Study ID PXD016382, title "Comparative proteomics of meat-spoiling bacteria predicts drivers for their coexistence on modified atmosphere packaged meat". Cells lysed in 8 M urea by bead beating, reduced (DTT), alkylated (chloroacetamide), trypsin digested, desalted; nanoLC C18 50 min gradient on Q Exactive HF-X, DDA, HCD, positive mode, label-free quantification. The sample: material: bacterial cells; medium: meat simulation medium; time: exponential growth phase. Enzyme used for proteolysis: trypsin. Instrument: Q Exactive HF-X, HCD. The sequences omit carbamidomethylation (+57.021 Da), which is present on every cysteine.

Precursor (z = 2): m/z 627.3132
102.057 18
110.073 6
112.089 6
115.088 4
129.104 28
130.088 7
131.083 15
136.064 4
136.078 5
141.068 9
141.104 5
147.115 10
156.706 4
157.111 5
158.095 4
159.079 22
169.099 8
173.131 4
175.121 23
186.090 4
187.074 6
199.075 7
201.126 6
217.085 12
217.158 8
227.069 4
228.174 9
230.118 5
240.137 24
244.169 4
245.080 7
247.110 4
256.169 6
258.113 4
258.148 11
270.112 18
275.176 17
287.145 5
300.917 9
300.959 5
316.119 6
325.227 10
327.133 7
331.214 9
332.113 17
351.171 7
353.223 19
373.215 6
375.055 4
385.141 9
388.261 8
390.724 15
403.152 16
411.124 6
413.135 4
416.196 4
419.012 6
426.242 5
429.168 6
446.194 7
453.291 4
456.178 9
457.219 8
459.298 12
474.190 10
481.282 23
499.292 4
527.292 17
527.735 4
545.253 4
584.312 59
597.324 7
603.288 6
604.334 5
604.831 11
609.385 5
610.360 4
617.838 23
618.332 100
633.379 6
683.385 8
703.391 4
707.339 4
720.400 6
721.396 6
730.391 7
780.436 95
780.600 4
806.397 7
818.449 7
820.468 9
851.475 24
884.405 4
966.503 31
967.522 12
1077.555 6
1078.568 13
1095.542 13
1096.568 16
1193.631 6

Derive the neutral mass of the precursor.
That works out to 1252.612 Da: (m/z − 1.00728) × 2.

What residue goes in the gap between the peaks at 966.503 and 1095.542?
The residue matching the gap of 129.039 is glutamate (E), residue mass 129.043.

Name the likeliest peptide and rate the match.
ASEDAPVGPGPKE
Probability correct: 99%
Lower-ranked matches: none in contention

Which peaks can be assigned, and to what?
m/z 373.22: y3
m/z 527.29: y5
m/z 584.31: y6
m/z 683.39: y7
m/z 780.44: y8
m/z 390.72: y8²⁺
m/z 851.48: y9
m/z 426.24: y9²⁺
m/z 966.50: y10
m/z 1095.54: y11
m/z 159.08: b2
m/z 403.15: b4
m/z 474.19: b5
m/z 258.15: y2-H2O
m/z 141.07: b2-H2O
m/z 270.11: b3-H2O
m/z 385.14: b4-H2O
m/z 456.18: b5-H2O
m/z 131.08: a2
m/z 446.19: a5
m/z 316.12: EDA internal
m/z 332.11: SED internal
m/z 102.06: Imm-E

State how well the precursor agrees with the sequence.
+14.6 ppm, based on a calculated m/z of 627.3040.